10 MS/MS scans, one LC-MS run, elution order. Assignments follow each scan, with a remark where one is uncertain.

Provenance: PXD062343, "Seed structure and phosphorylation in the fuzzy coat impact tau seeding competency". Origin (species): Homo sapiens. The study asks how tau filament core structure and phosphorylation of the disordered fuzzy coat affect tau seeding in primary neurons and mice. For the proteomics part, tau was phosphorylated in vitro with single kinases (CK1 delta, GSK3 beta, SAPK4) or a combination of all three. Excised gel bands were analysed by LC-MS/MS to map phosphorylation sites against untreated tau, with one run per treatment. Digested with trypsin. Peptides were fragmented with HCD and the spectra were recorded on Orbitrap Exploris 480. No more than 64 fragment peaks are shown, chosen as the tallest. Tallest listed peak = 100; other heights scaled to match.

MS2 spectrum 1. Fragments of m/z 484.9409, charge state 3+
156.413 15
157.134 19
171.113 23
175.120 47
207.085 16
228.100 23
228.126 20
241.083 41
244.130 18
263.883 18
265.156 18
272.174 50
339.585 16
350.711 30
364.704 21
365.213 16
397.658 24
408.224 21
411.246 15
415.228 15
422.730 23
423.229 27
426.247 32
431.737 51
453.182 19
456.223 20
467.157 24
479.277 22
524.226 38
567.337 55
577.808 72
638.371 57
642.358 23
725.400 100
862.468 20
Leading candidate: no confident match

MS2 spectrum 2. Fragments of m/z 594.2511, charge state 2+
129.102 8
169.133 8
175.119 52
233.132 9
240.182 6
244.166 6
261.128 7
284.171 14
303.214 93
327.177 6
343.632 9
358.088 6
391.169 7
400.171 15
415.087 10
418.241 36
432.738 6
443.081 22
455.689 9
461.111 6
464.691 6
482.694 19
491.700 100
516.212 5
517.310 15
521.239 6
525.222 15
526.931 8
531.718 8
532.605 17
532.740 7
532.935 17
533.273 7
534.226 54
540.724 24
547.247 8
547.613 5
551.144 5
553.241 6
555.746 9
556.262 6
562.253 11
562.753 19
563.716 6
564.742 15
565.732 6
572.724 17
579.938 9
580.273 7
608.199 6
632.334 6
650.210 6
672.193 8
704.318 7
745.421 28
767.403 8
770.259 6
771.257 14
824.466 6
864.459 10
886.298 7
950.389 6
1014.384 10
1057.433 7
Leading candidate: M[Oxidation]LELDVDKR with an iron(III) ion in place of three protons (+52.911 Da); the site is not settled
Probability correct: 0.90
Ions assigned:
129.102 8 n/a
169.133 8 n/a
175.119 52 y1
233.132 9 a2
240.182 6 n/a
244.166 6 n/a
261.128 7 b2
284.171 14 n/a
303.214 93 y2
327.177 6 n/a
343.632 9 n/a
358.088 6 n/a
391.169 7 n/a
400.171 15 n/a
415.087 10 a3
418.241 36 y3
432.738 6 n/a
443.081 22 b3
455.689 9 n/a
461.111 6 n/a
464.691 6 n/a
482.694 19 n/a
491.700 100 n/a
516.212 5 n/a
517.310 15 y4
521.239 6 n/a
525.222 15 n/a
526.931 8 n/a
531.718 8 n/a
532.605 17 n/a
532.740 7 n/a
532.935 17 n/a
533.273 7 n/a
534.226 54 n/a
540.724 24 n/a
547.247 8 n/a
547.613 5 n/a
551.144 5 n/a
553.241 6 n/a
555.746 9 n/a
556.262 6 n/a
562.253 11 precursor-CH4SO++
562.753 19 n/a
563.716 6 n/a
564.742 15 n/a
565.732 6 n/a
572.724 17 n/a
579.938 9 n/a
580.273 7 n/a
608.199 6 n/a
632.334 6 y5
650.210 6 n/a
672.193 8 n/a
704.318 7 n/a
745.421 28 y6
767.403 8 n/a
770.259 6 b6
771.257 14 n/a
824.466 6 n/a
864.459 10 n/a
886.298 7 n/a
950.389 6 n/a
1014.384 10 n/a
1057.433 7 n/a

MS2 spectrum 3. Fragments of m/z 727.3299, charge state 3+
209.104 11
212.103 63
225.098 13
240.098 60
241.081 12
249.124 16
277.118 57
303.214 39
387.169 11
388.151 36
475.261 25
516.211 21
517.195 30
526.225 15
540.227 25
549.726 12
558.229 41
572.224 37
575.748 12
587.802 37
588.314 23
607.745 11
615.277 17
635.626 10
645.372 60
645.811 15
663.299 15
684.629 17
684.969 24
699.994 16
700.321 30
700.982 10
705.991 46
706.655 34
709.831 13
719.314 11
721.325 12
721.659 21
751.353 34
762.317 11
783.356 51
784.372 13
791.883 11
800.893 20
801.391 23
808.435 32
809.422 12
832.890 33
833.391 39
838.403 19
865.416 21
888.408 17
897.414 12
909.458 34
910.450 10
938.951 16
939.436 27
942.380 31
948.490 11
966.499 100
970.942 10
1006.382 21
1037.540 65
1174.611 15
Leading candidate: QEFE[Dehydrated]VM[Oxidation]EDHAGTYGLGDRK
Probability correct: 0.75
Close rivals: QE[Dehydrated]FEVM[Oxidation]EDHAGTYGLGDRK - 0.10; another sequence or form - 0.15
Ions assigned for the leading candidate:
209.104 11 HA internal
212.103 63 n/a
225.098 13 n/a
240.098 60 b2-H2O
241.081 12 b2-NH3
249.124 16 EF-CO internal
277.118 57 EF internal
303.214 39 y2
387.169 11 b3-H2O
388.151 36 b3-NH3
475.261 25 y4
516.211 21 b4
517.195 30 n/a
526.225 15 n/a
540.227 25 n/a
549.726 12 n/a
558.229 41 n/a
572.224 37 b9++
575.748 12 n/a
587.802 37 y11++
588.314 23 n/a
607.745 11 b10++
615.277 17 b5
635.626 10 n/a
645.372 60 y6
645.811 15 n/a
663.299 15 n/a
684.629 17 n/a
684.969 24 n/a
699.994 16 n/a
700.321 30 n/a
700.982 10 n/a
705.991 46 n/a
706.655 34 n/a
709.831 13 y13++
719.314 11 n/a
721.325 12 precursor-H2O+++
721.659 21 precursor-NH3+++
751.353 34 y14-CH4SO++
762.317 11 b6
783.356 51 y14++
784.372 13 n/a
791.883 11 n/a
800.893 20 y15-CH4SO++
801.391 23 y15-CH4SO++ isotope
808.435 32 y7
809.422 12 n/a
832.890 33 y15++
833.391 39 y15++ isotope
838.403 19 n/a
865.416 21 n/a
888.408 17 y16++
897.414 12 n/a
909.458 34 n/a
910.450 10 n/a
938.951 16 n/a
939.436 27 n/a
942.380 31 b8-CH4SO
948.490 11 y9-H2O
966.499 100 y9
970.942 10 n/a
1006.382 21 b8
1037.540 65 y10
1174.611 15 y11

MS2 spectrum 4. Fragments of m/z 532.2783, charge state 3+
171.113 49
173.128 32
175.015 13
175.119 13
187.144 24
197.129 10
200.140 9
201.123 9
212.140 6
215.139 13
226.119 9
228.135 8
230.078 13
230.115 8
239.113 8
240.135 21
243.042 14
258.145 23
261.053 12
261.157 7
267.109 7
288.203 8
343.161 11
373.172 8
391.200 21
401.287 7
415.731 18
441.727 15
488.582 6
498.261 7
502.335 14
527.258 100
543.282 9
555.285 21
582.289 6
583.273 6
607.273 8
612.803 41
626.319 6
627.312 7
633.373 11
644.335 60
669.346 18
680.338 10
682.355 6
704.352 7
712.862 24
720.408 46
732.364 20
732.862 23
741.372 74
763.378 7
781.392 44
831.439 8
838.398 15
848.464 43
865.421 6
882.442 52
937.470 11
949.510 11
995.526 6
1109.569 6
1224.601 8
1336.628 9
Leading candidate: IGSLDNITHVP[Oxidation]GGGNK
Probability correct: 0.70
Close rivals: another sequence or form - 0.30
Ions assigned:
171.113 49 b2
173.128 32 SL-CO internal
175.015 13 n/a
175.119 13 n/a
187.144 24 IT-CO internal
197.129 10 IT-H2O internal
200.140 9 NI-CO internal
201.123 9 SL internal
212.140 6 n/a
215.139 13 IT internal
226.119 9 n/a
228.135 8 NI internal
230.078 13 DN internal
230.115 8 n/a
239.113 8 TH internal
240.135 21 b3-H2O
243.042 14 n/a
258.145 23 b3
261.053 12 n/a
261.157 7 y2
267.109 7 n/a
288.203 8 n/a
343.161 11 LDN internal
373.172 8 GSLD internal
391.200 21 y8++
401.287 7 n/a
415.731 18 n/a
441.727 15 y9++
488.582 6 n/a
498.261 7 y10++
502.335 14 n/a
527.258 100 n/a
543.282 9 n/a
555.285 21 y11++
582.289 6 b6-H2O
583.273 6 b6-NH3
607.273 8 n/a
612.803 41 y12++
626.319 6 n/a
627.312 7 y7-NH3
633.373 11 n/a
644.335 60 y7
669.346 18 y13++
680.338 10 n/a
682.355 6 n/a
704.352 7 y14-NH3++
712.862 24 y14++
720.408 46 n/a
732.364 20 y15-H2O++
732.862 23 y15-NH3++
741.372 74 y15++
763.378 7 n/a
781.392 44 y8
831.439 8 n/a
838.398 15 n/a
848.464 43 n/a
865.421 6 y9-NH3
882.442 52 y9
937.470 11 n/a
949.510 11 n/a
995.526 6 y10
1109.569 6 y11
1224.601 8 y12
1336.628 9 n/a

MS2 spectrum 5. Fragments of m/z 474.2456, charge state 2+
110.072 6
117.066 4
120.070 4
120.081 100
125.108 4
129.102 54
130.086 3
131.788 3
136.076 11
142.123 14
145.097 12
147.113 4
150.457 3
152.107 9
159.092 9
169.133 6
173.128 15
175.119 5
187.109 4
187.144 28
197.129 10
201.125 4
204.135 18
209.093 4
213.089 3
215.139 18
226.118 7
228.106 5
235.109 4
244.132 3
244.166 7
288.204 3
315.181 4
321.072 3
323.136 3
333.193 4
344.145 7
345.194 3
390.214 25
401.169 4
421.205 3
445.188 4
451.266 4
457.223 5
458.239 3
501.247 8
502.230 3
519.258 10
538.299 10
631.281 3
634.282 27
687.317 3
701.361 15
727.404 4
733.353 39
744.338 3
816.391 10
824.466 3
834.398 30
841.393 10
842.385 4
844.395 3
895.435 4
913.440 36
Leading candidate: LTVDE[Carbamidomethyl]WK
Probability correct: 0.75
Close rivals: another sequence or form - 0.25
Ions assigned:
110.072 6 n/a
117.066 4 n/a
120.070 4 n/a
120.081 100 n/a
125.108 4 n/a
129.102 54 y1-H2O
130.086 3 y1-NH3
131.788 3 n/a
136.076 11 n/a
142.123 14 n/a
145.097 12 n/a
147.113 4 y1
150.457 3 n/a
152.107 9 n/a
159.092 9 imm(W)
169.133 6 n/a
173.128 15 n/a
175.119 5 n/a
187.109 4 n/a
187.144 28 a2
197.129 10 b2-H2O
201.125 4 n/a
204.135 18 n/a
209.093 4 n/a
213.089 3 n/a
215.139 18 b2
226.118 7 n/a
228.106 5 n/a
235.109 4 n/a
244.132 3 n/a
244.166 7 n/a
288.204 3 n/a
315.181 4 y2-H2O
321.072 3 n/a
323.136 3 n/a
333.193 4 y2
344.145 7 n/a
345.194 3 n/a
390.214 25 n/a
401.169 4 VDE[Carbamidomethyl] internal
421.205 3 n/a
445.188 4 n/a
451.266 4 n/a
457.223 5 n/a
458.239 3 n/a
501.247 8 y3-H2O
502.230 3 y3-NH3
519.258 10 y3
538.299 10 n/a
631.281 3 n/a
634.282 27 y4
687.317 3 n/a
701.361 15 n/a
727.404 4 n/a
733.353 39 y5
744.338 3 n/a
816.391 10 y6-H2O
824.466 3 n/a
834.398 30 y6
841.393 10 n/a
842.385 4 n/a
844.395 3 n/a
895.435 4 n/a
913.440 36 n/a

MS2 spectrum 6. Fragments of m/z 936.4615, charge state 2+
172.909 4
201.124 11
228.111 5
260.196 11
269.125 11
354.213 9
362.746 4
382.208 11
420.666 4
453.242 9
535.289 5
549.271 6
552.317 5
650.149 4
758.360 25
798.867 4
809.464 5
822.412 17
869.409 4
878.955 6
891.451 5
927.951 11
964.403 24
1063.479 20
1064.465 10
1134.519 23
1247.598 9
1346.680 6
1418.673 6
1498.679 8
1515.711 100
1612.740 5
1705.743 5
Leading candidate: DLKPGNLAVNED[Carbamidomethyl]C[Carbamidomethyl]ELK
Probability correct: 0.45
Close rivals: DLKPGNLAVNE[Carbamidomethyl]DC[Carbamidomethyl]ELK - 0.30; another sequence or form - 0.25
Ions assigned for the leading candidate:
172.909 4 n/a
201.124 11 a2
228.111 5 n/a
260.196 11 y2
269.125 11 PGN internal
354.213 9 n/a
362.746 4 n/a
382.208 11 PGNL internal
420.666 4 n/a
453.242 9 n/a
535.289 5 n/a
549.271 6 y4
552.317 5 PGNLAV internal
650.149 4 n/a
758.360 25 y13++
798.867 4 n/a
809.464 5 b8
822.412 17 y14++
869.409 4 n/a
878.955 6 y15++
891.451 5 n/a
927.951 11 precursor-NH3++
964.403 24 y7
1063.479 20 y8
1064.465 10 n/a
1134.519 23 y9
1247.598 9 y10
1346.680 6 n/a
1418.673 6 y12
1498.679 8 y13-NH3
1515.711 100 y13
1612.740 5 b14
1705.743 5 n/a

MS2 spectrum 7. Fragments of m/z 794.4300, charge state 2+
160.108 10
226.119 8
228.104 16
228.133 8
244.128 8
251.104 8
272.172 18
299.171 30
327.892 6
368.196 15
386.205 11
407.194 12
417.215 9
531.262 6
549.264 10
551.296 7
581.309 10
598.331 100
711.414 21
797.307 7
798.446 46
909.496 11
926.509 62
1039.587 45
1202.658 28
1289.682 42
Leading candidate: AAK[Formyl]SYIQSLPQTPR
Probability correct: 0.65
Close rivals: [Formyl]-AAKSYIQSLPQTPR - 0.25
Ions assigned for the leading candidate:
160.108 10 n/a
226.119 8 PQ internal
228.104 16 n/a
228.133 8 AK[Formyl] internal
244.128 8 K[Formyl]S internal
251.104 8 SY internal
272.172 18 y2
299.171 30 b3
327.892 6 n/a
368.196 15 b4-H2O
386.205 11 b4
407.194 12 K[Formyl]SY internal
417.215 9 n/a
531.262 6 b5-H2O
549.264 10 b5
551.296 7 n/a
581.309 10 y5-NH3
598.331 100 y5
711.414 21 y6
797.307 7 n/a
798.446 46 y7
909.496 11 n/a
926.509 62 y8
1039.587 45 y9
1202.658 28 y10
1289.682 42 y11

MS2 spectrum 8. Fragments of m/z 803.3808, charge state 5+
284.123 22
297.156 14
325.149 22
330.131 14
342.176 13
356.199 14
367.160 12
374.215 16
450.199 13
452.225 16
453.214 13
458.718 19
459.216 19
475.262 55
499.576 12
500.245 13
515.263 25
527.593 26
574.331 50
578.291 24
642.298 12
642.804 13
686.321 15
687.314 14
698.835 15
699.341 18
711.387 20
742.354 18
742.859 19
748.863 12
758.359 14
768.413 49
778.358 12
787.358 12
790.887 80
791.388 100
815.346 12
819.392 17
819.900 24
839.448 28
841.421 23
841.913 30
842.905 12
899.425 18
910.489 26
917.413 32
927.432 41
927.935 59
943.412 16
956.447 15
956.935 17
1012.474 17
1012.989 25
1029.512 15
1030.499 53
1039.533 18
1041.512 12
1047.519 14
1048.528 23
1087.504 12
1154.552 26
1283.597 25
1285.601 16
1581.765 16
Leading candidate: QAAAQPHTEIPE[Carbamidomethyl]GTTAEEAGIGDTPSLEDEAAGHVTQAR
Probability correct: 0.10
Close rivals: QAAAQPHTEIPEGTTAEE[Carbamidomethyl]AGIGDTPSLEDEAAGHVTQAR - 0.10; QAAAQPHTEIPEGTTAE[Carbamidomethyl]EAGIGDTPSLEDEAAGHVTQAR - 0.10; another sequence or form - 0.70
Ions assigned for the leading candidate:
284.123 22 PE[Carbamidomethyl] internal
297.156 14 AQP internal
325.149 22 b4-NH3
330.131 14 AEE internal
342.176 13 b4
356.199 14 y6++
367.160 12 n/a
374.215 16 y3
450.199 13 n/a
452.225 16 b5-H2O
453.214 13 b5-NH3
458.718 19 b9-H2O++
459.216 19 b9-NH3++
475.262 55 y4
499.576 12 n/a
500.245 13 n/a
515.263 25 b10-H2O++
527.593 26 y15+++
574.331 50 y5
578.291 24 PHTEI internal
642.298 12 y12++
642.804 13 y12++ isotope
686.321 15 n/a
687.314 14 b7-NH3
698.835 15 y13++
699.341 18 y13++ isotope
711.387 20 y6
742.354 18 y14++
742.859 19 y14++ isotope
748.863 12 n/a
758.359 14 n/a
768.413 49 y7
778.358 12 n/a
787.358 12 n/a
790.887 80 y15++
791.388 100 y15++ isotope
815.346 12 n/a
819.392 17 n/a
819.900 24 n/a
839.448 28 y8
841.421 23 y16++
841.913 30 n/a
842.905 12 n/a
899.425 18 n/a
910.489 26 y9
917.413 32 b9-NH3
927.432 41 y18++
927.935 59 y18++ isotope
943.412 16 n/a
956.447 15 n/a
956.935 17 n/a
1012.474 17 y20++
1012.989 25 n/a
1029.512 15 b10-H2O
1030.499 53 b10-NH3
1039.533 18 y10
1041.512 12 n/a
1047.519 14 b10
1048.528 23 n/a
1087.504 12 n/a
1154.552 26 y11
1283.597 25 y12
1285.601 16 n/a
1581.765 16 n/a

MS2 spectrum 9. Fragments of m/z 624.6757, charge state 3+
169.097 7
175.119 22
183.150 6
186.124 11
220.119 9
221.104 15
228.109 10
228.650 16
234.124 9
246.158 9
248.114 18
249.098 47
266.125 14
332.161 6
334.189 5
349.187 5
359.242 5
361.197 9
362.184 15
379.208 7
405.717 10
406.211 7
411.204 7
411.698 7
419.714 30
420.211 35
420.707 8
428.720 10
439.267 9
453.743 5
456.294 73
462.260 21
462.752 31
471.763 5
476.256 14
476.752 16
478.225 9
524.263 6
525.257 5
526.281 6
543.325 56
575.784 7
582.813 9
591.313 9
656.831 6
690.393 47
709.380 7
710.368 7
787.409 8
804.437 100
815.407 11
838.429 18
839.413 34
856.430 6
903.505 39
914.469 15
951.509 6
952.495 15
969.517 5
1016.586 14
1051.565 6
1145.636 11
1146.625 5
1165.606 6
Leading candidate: QHIYK[Carbamidomethyl]EIVNFSPIAR
Probability correct: 0.75
Close rivals: another sequence or form - 0.25
Ions assigned:
169.097 7 n/a
175.119 22 y1
183.150 6 n/a
186.124 11 n/a
220.119 9 n/a
221.104 15 n/a
228.109 10 n/a
228.650 16 y4++
234.124 9 n/a
246.158 9 y2
248.114 18 b2-H2O
249.098 47 b2-NH3
266.125 14 b2
332.161 6 FSP internal
334.189 5 n/a
349.187 5 YK[Carbamidomethyl] internal
359.242 5 y3
361.197 9 b3-H2O
362.184 15 b3-NH3
379.208 7 b3
405.717 10 n/a
406.211 7 n/a
411.204 7 n/a
411.698 7 n/a
419.714 30 b6-H2O++
420.211 35 b6-NH3++
420.707 8 n/a
428.720 10 b6++
439.267 9 y4-NH3
453.743 5 n/a
456.294 73 y4
462.260 21 n/a
462.752 31 n/a
471.763 5 n/a
476.256 14 b7-H2O++
476.752 16 b7-NH3++
478.225 9 n/a
524.263 6 b4-H2O
525.257 5 n/a
526.281 6 b8-NH3++
543.325 56 y5
575.784 7 n/a
582.813 9 b9-H2O++
591.313 9 IYK[Carbamidomethyl]E internal
656.831 6 b10-NH3++
690.393 47 y6
709.380 7 b5-H2O
710.368 7 b5-NH3
787.409 8 y7-NH3
804.437 100 y7
815.407 11 n/a
838.429 18 b6-H2O
839.413 34 b6-NH3
856.430 6 b6
903.505 39 y8
914.469 15 n/a
951.509 6 b7-H2O
952.495 15 b7-NH3
969.517 5 b7
1016.586 14 y9
1051.565 6 b8-NH3
1145.636 11 y10
1146.625 5 n/a
1165.606 6 b9-NH3

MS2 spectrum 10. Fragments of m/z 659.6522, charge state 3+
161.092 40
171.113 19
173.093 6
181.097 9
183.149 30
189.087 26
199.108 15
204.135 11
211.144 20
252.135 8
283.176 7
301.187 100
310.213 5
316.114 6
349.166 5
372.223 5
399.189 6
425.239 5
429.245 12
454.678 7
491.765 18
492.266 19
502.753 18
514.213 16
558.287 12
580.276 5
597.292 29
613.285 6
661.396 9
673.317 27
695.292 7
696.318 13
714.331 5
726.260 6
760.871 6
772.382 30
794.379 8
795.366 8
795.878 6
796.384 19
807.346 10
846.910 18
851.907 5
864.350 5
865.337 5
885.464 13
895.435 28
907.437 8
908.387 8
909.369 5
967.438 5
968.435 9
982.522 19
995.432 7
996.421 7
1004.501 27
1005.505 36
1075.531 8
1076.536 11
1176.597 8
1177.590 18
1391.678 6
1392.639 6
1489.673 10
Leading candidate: STPTAEDVTAPLVDEGAPGK with a sodium ion in place of a proton (+21.982 Da); the site is not settled
Probability correct: 0.90
Ions assigned:
161.092 40 a2
171.113 19 n/a
173.093 6 n/a
181.097 9 n/a
183.149 30 n/a
189.087 26 b2
199.108 15 n/a
204.135 11 y2
211.144 20 n/a
252.135 8 n/a
283.176 7 y3-H2O
301.187 100 y3
310.213 5 PLV internal
316.114 6 AED internal
349.166 5 n/a
372.223 5 y4
399.189 6 PTAE internal
425.239 5 n/a
429.245 12 y5
454.678 7 n/a
491.765 18 n/a
492.266 19 n/a
502.753 18 y10++
514.213 16 PTAED internal
558.287 12 y6
580.276 5 y12-NH3++
597.292 29 n/a
613.285 6 PTAEDV internal
661.396 9 n/a
673.317 27 n/a
695.292 7 y7
696.318 13 n/a
714.331 5 n/a
726.260 6 n/a
760.871 6 n/a
772.382 30 n/a
794.379 8 y8
795.366 8 n/a
795.878 6 y16++
796.384 19 n/a
807.346 10 n/a
846.910 18 n/a
851.907 5 n/a
864.350 5 n/a
865.337 5 n/a
885.464 13 n/a
895.435 28 n/a
907.437 8 y9
908.387 8 n/a
909.369 5 n/a
967.438 5 n/a
968.435 9 n/a
982.522 19 n/a
995.432 7 n/a
996.421 7 n/a
1004.501 27 y10
1005.505 36 n/a
1075.531 8 y11
1076.536 11 n/a
1176.597 8 y12
1177.590 18 n/a
1391.678 6 n/a
1392.639 6 n/a
1489.673 10 n/a